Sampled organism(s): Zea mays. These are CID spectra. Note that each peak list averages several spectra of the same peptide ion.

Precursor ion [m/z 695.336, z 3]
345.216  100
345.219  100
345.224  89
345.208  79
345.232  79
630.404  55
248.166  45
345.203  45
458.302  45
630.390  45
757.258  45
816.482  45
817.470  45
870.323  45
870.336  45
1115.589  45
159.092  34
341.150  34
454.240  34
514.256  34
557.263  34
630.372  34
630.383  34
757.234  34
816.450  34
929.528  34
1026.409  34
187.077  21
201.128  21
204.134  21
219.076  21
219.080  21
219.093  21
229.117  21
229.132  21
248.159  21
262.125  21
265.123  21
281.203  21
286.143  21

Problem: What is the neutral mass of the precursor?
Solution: Taking the proton mass 1.00728 off the m/z and then multiplying by 3 gives 2082.986 Da.

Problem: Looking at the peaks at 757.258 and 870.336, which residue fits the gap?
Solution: With a residue mass of 113.084, leucine or isoleucine (L/I) matches the gap of 113.078.

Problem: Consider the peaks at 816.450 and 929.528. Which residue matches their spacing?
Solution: gap=113.078; residue=leucine or isoleucine (L/I); residue mass=113.084

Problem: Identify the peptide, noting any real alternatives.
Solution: AM(ox)MDEYLVGEIDAATIPTK (confidence 85%); AMM(ox)DEYLVGEIDAATIPTK (confidence 15%)
The peaks do not settle the modification site.

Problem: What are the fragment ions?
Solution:
219.080  b2+
248.159  y2+
286.143  internal VGE
345.216  y3+
458.302  y4+
630.383  y6+
757.258  b6+
816.450  y8+
870.336  b7+
929.528  y9+
1026.409  b9+
1115.589  y11+

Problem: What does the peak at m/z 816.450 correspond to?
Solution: Ion: y8+. m/z: 816.450. Corresponds to the last 8 residues (DAATIPTK), charge 1+.

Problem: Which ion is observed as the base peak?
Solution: For m/z 345.216, the assignment is y3+: the last 3 residues (PTK), charge 1+.

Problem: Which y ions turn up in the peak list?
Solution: y2, y3, y4, y6, y8, y9 and y11.